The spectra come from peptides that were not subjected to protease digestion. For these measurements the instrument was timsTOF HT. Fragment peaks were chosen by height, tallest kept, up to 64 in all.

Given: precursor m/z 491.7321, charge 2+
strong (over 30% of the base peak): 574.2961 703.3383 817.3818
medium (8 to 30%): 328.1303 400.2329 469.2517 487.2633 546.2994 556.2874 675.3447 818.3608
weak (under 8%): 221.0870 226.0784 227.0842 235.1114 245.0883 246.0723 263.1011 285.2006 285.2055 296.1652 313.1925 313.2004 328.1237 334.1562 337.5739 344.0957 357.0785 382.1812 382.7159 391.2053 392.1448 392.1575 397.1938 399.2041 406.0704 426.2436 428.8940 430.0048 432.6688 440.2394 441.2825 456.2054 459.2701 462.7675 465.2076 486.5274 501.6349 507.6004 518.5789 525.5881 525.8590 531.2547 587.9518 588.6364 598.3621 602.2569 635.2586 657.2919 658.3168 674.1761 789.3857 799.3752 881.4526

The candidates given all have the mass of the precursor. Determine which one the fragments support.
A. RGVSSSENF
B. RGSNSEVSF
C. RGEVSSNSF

RGVSSSENF, candidate A. In terms of matched b and y ions, the counts are 6 for A, 1 for B and 1 for C.

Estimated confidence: secure
Fragment annotation:
y2-NH3 263.1011
a3 285.2055
b3 313.2004
y3-NH3 392.1448
b4 400.2329
a5 459.2701
b5-H2O 469.2517
b5 487.2633
a6 546.2994
b6-H2O 556.2874
b6 574.2961
a7 675.3447
b7 703.3383
a8 789.3857
b8-H2O 799.3752
b8 817.3818